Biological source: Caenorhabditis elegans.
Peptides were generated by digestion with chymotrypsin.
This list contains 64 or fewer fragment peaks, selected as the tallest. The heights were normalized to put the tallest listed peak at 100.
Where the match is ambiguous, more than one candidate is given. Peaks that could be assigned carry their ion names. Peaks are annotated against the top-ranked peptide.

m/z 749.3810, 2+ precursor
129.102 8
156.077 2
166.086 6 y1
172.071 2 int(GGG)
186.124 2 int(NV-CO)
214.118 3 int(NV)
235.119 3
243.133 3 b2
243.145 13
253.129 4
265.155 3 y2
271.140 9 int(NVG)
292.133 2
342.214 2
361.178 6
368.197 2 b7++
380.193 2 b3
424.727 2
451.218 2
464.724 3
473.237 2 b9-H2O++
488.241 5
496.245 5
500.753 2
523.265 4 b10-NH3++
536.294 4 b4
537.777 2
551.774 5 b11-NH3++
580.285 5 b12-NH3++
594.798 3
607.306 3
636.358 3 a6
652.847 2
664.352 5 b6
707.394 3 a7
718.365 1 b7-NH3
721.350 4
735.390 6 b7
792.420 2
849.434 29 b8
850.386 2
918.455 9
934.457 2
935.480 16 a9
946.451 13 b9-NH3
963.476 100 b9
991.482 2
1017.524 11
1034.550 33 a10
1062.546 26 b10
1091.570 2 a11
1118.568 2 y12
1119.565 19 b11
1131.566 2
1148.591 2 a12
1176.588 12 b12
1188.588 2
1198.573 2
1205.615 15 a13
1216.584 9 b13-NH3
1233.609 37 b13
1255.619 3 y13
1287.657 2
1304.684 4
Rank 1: LEHRGAANNVGGGVF
Confidence: confident
Modifications: none
Theoretical neutral mass: 1496.7484 Da
Precursor mass error: -0.7 ppm
Explained intensity: 78%
Protein match: Aspartic protease 6 (asp-6, O01530)
Residues: 215-229
Measured neutral mass: 1496.747 Da
Order not shown by the fragments: L1-E2, G5-A6